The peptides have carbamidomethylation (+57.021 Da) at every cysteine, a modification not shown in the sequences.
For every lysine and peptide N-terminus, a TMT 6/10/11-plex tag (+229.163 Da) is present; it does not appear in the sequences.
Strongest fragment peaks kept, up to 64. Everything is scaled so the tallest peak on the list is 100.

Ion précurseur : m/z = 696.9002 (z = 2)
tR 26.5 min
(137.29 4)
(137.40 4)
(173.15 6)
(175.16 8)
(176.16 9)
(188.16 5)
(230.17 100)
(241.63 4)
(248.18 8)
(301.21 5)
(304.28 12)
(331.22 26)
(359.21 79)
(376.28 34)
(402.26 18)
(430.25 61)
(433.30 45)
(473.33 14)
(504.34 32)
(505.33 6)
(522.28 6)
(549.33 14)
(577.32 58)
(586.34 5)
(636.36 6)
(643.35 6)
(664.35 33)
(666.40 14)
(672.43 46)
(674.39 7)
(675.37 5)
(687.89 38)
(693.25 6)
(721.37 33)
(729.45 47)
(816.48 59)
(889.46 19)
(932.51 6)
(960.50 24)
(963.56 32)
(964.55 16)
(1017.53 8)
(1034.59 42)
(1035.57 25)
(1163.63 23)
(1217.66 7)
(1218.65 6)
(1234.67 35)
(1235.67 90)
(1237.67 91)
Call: EAFSGPAAGK (prob. 99%)
Elemental formula: C57[13C]8H103N13[15N]2O18
Precursor mass error: +3.1 ppm
Fragment assignments:
230.17: cleaved tag
359.21: b1
430.25: b2
816.48: y7
577.32: b3
729.45: y6
672.43: y5
433.30: y2
1034.59: y9
687.89: prec-H2O^2+
376.28: y1
721.37: b5
664.35: b4
504.34: y3
963.56: y8
331.22: a1
960.50: b8
889.46: b7
402.26: a2
549.33: a3
1017.53: b9
636.36: a4

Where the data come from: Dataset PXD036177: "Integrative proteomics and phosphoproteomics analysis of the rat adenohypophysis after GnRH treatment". The origin of the sample is Rattus norvegicus. Experimental condition: material: adenohypophysis; multiplexed conditions: negative control and GnRH (gonadorelin) treated. Cleaved with trypsin. Note that the data were acquired on Q Exactive HF with HCD fragmentation.